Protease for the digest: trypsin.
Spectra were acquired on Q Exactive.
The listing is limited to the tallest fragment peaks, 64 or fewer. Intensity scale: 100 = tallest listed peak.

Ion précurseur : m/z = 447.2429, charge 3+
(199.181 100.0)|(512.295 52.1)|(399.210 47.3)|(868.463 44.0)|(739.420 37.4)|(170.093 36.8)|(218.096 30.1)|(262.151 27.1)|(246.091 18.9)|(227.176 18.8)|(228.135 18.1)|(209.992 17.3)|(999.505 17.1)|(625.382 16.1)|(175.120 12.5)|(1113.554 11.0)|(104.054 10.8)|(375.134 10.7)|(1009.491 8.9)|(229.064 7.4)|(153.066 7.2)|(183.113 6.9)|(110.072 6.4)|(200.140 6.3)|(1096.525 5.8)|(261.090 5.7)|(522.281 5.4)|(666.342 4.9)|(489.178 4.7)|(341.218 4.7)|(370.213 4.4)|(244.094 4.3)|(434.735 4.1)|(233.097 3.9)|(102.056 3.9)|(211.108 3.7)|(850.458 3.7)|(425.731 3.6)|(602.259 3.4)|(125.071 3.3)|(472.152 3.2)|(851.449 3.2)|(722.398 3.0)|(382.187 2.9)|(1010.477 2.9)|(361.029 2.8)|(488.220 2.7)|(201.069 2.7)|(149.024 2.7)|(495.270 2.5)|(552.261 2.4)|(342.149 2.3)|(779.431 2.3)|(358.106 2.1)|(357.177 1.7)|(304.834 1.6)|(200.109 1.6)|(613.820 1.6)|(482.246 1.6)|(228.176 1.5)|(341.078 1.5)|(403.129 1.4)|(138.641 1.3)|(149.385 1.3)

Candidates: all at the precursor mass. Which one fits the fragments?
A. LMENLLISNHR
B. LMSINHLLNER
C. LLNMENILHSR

The answer is C, LLNMENILHSR. Per candidate, the matched b and y ions number 5 for A, 2 for B and 15 for C.

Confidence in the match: very high
Identified fragments: 102.056 = immonium E, 104.054 = immonium M, 110.072 = immonium H, 175.120 = y1, 199.181 = a2, 200.109 = y3(2+), 200.140 = internal LN-28, 218.096 = internal NM-28, 227.176 = b2, 228.135 = internal LN, 233.097 = internal ME-28, 244.094 = internal EN, 246.091 = internal NM, 261.090 = internal ME, 262.151 = y2, 341.218 = b3, 357.177 = internal ENI, 370.213 = y6(2+), 375.134 = internal NME, 382.187 = y3-17, 399.210 = y3, 425.731 = y7-18(2+), 434.735 = y7(2+), 488.220 = internal LNME, 489.178 = internal NMEN, 495.270 = y4-17, 512.295 = y4, 613.820 = y10(2+), 625.382 = y5, 722.398 = y6-17, 739.420 = y6, 850.458 = y7-18, 868.463 = y7, 999.505 = y8, 1096.525 = y9-17, 1113.554 = y9